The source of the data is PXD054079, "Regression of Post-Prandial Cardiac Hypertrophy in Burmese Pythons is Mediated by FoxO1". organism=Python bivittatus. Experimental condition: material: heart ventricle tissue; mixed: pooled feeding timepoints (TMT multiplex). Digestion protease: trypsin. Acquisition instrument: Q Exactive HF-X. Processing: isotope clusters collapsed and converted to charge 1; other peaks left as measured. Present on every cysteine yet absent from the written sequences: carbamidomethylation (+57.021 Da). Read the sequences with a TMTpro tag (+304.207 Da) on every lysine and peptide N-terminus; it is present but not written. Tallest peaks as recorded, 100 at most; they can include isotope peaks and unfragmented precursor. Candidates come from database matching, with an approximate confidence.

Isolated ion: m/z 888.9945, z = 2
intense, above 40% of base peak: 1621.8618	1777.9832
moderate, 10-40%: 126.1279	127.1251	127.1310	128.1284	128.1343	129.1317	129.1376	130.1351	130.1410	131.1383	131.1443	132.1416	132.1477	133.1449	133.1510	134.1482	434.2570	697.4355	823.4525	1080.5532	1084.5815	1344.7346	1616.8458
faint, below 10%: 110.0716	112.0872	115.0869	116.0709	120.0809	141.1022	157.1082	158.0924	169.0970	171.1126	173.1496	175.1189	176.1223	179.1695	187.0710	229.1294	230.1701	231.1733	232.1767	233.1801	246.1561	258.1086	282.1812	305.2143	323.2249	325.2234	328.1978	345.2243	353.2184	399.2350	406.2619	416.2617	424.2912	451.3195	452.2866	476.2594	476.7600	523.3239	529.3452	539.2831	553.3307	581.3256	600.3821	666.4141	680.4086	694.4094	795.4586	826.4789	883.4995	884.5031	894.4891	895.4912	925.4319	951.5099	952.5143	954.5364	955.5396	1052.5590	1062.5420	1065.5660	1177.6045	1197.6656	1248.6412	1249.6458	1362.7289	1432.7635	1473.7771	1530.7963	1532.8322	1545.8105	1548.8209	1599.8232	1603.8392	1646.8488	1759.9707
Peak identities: 175.12 is y1 +R; 246.16 is y2 +A; 345.22 is y3 +V; 416.26 is y4 +A; 529.35 is y5 +L; 600.38 is y6 +A; 697.44 is y7 +P; 826.48 is y8 +E; 883.50 is y9 +G; 954.54 is y10 +A; 434.26 is b1 +E; 581.33 is b2 +F; 694.41 is b3 +L; 823.45 is b4 +E; 894.49 is b5 +A; 951.51 is b6 +G; 1080.55 is b7 +E; 1177.60 is b8 +P; 1248.64 is b9 +A; 1432.76 is b11 +LA; 157.11 is y1-H2O; 158.09 is y1-NH3; 229.13 is y2-NH3; 328.20 is y3-NH3; 399.24 is y4-NH3; 680.41 is y7-NH3; 1065.57 is y11-H2O; 1062.54 is b7-H2O; 406.26 is a1; 553.33 is a2; 666.41 is a3; 795.46 is a4; 1052.56 is a7; 258.11 is int. EAG; 282.18 is int. PAL; 353.22 is int. PALA; 452.29 is int. PALAV; 523.32 is int. PALAVA; 112.09 is imm. R-NH3; 120.08 is imm. F; 305.21 is tag ion; 126.13 is tag reporter; 127.13 is tag reporter; 127.13 is tag reporter; 128.13 is tag reporter; 128.13 is tag reporter; 129.13 is tag reporter; 129.14 is tag reporter; 130.14 is tag reporter; 130.14 is tag reporter; 131.14 is tag reporter; 131.14 is tag reporter; 132.14 is tag reporter; 132.15 is tag reporter; 133.14 is tag reporter; 133.15 is tag reporter; 134.15 is tag reporter; 176.12 is y1 13C; 895.49 is b5 13C
Shortlist:
1. EFLEAGEPALAVAR | confident
Mods: only the fixed ones | Molecular formula: C74[13C]7H130N18[15N]2O24 | Monoisotopic mass: 1775.9742 Da | Precursor mass error: +0.1 ppm | Matched intensity: 57% | Bonds covered: 13 of 13 | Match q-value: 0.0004 | Protein match: Fumarylacetoacetate hydrolase domain-containing protein 2-like (LOC103058553, A0A9F2WFC6) | Location: 76-89 | Observed mass: 1775.974 Da